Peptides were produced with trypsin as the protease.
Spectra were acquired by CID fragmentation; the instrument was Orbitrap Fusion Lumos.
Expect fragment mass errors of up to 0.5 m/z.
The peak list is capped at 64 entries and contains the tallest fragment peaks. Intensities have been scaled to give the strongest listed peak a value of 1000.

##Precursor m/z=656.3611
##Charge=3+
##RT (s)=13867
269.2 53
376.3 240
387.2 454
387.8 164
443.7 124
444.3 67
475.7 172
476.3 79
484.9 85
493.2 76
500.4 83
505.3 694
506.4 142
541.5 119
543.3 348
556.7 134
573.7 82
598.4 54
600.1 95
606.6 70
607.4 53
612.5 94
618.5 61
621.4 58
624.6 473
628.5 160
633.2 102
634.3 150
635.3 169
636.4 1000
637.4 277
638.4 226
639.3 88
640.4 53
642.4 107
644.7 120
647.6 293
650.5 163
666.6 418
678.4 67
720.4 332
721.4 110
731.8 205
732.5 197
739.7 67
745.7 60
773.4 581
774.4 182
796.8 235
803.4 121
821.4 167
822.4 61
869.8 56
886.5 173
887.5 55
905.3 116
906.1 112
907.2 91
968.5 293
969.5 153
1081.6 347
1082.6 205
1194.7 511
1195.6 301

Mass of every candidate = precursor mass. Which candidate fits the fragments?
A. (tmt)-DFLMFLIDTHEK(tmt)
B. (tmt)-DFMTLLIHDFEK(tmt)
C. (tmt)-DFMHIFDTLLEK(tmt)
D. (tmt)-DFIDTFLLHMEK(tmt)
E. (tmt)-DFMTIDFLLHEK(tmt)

Candidate D.

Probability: 0.99
Peaks accounted for: y_1 376.3, y_4(2+) 387.2, b_6(2+) 484.9, y_6(2+) 500.4, y_2 505.3, y_2 isotope 506.4, b_7(2+) 541.5, y_7(2+) 573.7, y_8(2+) 624.6, y_3 636.4, y_3 isotope 637.4, precursor-H2O(3+) 650.5, b_9(2+) 666.6, b_4 720.4, b_4 isotope 721.4, b_10(2+) 731.8, y_4 773.4, y_4 isotope 774.4, b_11(2+) 796.8, b_5 821.4, b_5 isotope 822.4, y_5 886.5, y_5 isotope 887.5, b_6 968.5, b_6 isotope 969.5, b_7 1081.6, b_7 isotope 1082.6, b_8 1194.7, b_8 isotope 1195.6